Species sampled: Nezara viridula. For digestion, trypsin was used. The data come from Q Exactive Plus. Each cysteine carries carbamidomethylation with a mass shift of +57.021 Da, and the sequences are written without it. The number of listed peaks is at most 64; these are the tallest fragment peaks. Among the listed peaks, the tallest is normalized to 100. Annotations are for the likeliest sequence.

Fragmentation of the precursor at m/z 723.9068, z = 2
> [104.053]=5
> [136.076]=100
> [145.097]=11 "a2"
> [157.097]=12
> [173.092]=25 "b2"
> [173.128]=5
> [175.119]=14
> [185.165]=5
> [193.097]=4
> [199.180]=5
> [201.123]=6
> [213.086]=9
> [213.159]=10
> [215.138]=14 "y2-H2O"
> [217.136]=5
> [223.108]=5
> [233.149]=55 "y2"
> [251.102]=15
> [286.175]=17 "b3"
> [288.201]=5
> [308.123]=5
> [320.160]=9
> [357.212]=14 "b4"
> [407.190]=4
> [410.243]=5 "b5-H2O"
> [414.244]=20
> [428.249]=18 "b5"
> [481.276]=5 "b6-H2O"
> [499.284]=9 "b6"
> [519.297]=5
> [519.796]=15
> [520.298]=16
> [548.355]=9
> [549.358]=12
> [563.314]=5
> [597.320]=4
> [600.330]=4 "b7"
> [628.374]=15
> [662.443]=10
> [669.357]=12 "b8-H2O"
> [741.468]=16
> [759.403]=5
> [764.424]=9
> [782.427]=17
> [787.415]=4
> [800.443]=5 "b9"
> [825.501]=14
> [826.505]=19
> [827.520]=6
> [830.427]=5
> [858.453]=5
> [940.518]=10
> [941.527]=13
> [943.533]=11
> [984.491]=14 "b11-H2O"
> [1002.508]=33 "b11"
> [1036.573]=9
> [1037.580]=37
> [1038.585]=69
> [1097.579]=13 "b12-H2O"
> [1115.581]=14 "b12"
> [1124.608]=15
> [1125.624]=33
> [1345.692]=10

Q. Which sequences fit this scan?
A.
#1 TALAAATSLSDLVIT 99%

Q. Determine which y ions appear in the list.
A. y2.

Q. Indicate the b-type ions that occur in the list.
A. b2, b3, b4, b5, b6, b7, b9, b11 and b12.

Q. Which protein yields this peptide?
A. Uncharacterized protein (NEZAVI_LOCUS11714, A0A9P0HJH1), residues 1275 to 1289.